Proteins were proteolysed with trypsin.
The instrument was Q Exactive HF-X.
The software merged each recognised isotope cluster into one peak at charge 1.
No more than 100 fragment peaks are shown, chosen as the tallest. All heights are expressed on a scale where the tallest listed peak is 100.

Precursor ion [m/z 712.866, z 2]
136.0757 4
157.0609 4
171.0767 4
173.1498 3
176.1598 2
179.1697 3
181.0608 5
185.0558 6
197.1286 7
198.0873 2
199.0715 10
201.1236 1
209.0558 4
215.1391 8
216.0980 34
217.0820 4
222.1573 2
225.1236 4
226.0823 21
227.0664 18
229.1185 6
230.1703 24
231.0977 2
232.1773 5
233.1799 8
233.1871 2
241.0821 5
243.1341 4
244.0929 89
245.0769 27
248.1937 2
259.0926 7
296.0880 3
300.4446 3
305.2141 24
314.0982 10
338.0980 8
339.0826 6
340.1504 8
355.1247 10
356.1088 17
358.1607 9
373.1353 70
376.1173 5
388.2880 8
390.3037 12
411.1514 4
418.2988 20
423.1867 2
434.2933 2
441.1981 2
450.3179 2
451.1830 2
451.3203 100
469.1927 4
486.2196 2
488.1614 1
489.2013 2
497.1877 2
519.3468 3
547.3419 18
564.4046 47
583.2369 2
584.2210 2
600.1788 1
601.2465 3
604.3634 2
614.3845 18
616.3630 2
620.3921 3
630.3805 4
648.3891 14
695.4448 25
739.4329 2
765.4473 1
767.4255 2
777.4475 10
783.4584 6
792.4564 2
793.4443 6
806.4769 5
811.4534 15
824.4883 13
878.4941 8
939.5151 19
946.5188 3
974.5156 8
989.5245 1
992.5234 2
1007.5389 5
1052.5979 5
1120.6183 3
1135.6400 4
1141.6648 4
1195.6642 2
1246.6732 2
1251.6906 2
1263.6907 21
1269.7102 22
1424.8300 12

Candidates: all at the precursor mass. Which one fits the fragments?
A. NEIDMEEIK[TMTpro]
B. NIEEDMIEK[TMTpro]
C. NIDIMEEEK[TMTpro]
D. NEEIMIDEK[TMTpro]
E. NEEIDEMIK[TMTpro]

E, sequence NEEIDEMIK[TMTpro]. How many b and y ions match? 3 for A, 5 for B, 1 for C, 6 for D and 10 for E.

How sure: 99%
Interpreted peaks: {"201.1236": "internal-ID-CO", "215.1391": "internal-EI-CO", "216.0980": "a2+", "217.0820": "internal-DE-CO", "225.1236": "internal-EI-H2O", "226.0823": "b2-H2O+", "227.0664": "b2-NH3+", "229.1185": "internal-ID", "231.0977": "internal-EE-CO", "241.0821": "internal-EE-H2O", "243.1341": "internal-EI", "244.0929": "b2+", "245.0769": "internal-DE", "259.0926": "internal-EE", "305.2141": "cleaved tag", "340.1504": "internal-EID-H2O", "355.1247": "b3-H2O+", "356.1088": "b3-NH3+", "358.1607": "internal-EID", "373.1353": "b3+", "376.1173": "internal-DEM", "434.2933": "y1-NH3+", "451.3203": "y1+", "469.1927": "b4-NH3+", "486.2196": "b4+", "489.2013": "internal-IDEM", "564.4046": "y2+", "583.2369": "b5-H2O+", "584.2210": "b5-NH3+", "601.2465": "b5+", "695.4448": "y3+", "806.4769": "y4-H2O+", "824.4883": "y4+", "939.5151": "y5+", "1052.5979": "y6+"}